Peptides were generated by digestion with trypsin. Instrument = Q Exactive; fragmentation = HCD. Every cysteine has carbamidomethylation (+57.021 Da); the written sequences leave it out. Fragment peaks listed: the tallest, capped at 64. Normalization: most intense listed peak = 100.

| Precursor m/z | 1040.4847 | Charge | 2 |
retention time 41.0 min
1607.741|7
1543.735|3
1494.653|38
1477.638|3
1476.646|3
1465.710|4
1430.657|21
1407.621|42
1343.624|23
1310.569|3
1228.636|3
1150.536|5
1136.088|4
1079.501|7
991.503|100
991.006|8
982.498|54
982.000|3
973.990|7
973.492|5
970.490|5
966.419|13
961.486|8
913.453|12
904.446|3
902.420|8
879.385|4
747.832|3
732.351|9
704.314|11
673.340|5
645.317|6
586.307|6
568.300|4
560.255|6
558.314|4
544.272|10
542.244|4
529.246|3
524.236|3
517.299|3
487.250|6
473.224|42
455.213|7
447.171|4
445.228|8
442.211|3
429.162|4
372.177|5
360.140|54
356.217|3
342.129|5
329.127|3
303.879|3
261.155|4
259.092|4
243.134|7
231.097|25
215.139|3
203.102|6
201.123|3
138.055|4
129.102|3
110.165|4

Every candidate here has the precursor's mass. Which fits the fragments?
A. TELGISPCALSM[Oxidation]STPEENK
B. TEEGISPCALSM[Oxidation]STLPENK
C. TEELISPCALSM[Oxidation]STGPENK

Answer: C, TEELISPCALSM[Oxidation]STGPENK.

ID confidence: confident
Fragment assignments:
261.155,y2
487.250,y4
544.272,y5
645.317,y6
732.351,y7
879.385,y8
966.419,y9
1079.501,y10
1150.536,y11
1310.569,y12
1407.621,y13
704.314,y13²⁺
1494.653,y14
747.832,y14²⁺
1607.741,y15
231.097,b2
360.140,b3
473.224,b4
586.307,b5
673.340,b6
129.102,y1-H2O
902.420,y9-CH4SO
1343.624,y13-CH4SO
1430.657,y14-CH4SO
1476.646,y14-H2O
1477.638,y14-NH3
1543.735,y15-CH4SO
342.129,b3-H2O
455.213,b4-H2O
568.300,b5-H2O
203.102,a2
445.228,a4
558.314,a5
201.123,int(IS)
215.139,int(EL-CO)
243.134,int(EL)
259.092,int(EE)
329.127,int(PCA)
356.217,int(ELI)
372.177,int(EEL)
442.211,int(PCAL)
529.246,int(PCALS)